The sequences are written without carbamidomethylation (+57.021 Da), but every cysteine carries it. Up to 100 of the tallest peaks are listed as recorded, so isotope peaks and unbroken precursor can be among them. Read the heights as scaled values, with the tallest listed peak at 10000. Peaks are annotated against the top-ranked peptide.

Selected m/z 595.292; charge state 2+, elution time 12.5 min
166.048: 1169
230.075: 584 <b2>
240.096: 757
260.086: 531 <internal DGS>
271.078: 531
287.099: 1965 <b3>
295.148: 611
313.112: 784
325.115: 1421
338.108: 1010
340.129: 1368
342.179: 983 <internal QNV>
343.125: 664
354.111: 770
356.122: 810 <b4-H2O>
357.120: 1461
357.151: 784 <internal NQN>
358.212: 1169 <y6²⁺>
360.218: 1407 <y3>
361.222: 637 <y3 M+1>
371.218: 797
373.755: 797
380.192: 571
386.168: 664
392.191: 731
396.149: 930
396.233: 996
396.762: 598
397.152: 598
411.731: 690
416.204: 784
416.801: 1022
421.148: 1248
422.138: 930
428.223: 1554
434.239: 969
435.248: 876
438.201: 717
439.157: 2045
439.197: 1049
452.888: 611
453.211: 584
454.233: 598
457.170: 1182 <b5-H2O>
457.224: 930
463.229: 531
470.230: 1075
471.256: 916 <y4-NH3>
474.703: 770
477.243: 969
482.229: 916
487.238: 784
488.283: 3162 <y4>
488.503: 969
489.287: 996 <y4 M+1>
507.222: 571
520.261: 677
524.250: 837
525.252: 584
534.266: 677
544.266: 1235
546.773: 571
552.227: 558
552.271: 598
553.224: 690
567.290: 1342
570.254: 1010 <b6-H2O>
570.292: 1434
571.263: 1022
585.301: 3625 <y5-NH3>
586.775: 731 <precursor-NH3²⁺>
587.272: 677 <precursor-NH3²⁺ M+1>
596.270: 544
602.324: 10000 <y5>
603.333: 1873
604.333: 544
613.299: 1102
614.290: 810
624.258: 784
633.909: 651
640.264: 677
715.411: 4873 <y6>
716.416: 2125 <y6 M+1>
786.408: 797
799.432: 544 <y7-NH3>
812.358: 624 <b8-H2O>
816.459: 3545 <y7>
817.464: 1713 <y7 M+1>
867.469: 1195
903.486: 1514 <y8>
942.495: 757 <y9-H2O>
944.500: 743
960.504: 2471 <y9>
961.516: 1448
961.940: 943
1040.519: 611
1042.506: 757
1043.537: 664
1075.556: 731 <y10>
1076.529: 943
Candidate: [+43.0058]-ADGSTINQNVK, probable
PTMs: carbamylation on the N-terminus; Elemental formula: C47H80N16O20; Calculated monoisotopic mass: 1188.5735 Da; Intensity explained: 44%; Bond coverage: 8 of 10; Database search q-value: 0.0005; Order not fixed by the main ion series: N9-K11

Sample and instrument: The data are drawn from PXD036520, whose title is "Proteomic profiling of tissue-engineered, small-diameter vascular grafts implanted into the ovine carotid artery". The specimen is from Ovis aries. Protein cleavage by trypsin. Data were collected on timsTOF Pro.